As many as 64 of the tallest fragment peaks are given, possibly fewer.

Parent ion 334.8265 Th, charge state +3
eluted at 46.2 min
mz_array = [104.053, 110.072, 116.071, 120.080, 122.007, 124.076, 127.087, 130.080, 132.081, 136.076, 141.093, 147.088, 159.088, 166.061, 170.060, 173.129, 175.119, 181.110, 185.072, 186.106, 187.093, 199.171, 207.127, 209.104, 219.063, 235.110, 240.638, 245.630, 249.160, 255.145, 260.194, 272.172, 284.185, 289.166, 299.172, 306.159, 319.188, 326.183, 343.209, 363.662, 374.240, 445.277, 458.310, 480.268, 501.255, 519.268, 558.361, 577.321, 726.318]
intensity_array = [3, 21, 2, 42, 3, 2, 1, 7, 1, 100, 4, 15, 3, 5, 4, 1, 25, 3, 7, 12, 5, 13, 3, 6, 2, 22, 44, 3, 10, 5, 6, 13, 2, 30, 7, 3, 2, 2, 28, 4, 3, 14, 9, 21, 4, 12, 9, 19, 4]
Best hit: YIC(mmts)PHAPR
Probability: 99%
Close rivals: -
Modified residues: methylthio (MMTS) blocking on C3
Error: +0.1 ppm
Share of listed intensity explained: 60%
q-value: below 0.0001
Protein's organism: Gallus gallus
Precursor neutral mass: 1001.458 Da
Explained peaks: imm H 110.072; imm Y 136.076; y(1) 175.119; HA-CO internal 181.110; HA internal 209.104; y(4)(2+) 240.638; a(2) 249.160; y(2)-NH3 255.145; y(2) 272.172; y(5)(2+) 289.166; PHA internal 306.159; y(3)-NH3 326.183; y(3) 343.209; y(6)(2+) 363.662; y(4) 480.268; y(5) 577.321; y(6) 726.318

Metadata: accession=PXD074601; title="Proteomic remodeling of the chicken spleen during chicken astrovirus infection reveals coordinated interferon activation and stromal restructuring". The specimen is from Gallus gallus. Conditions of this sample: strain: specific-pathogen-free White Leghorn; material: spleen; time: 4 days post-infection. Digestion was done with trypsin. These spectra were measured on Q Exactive.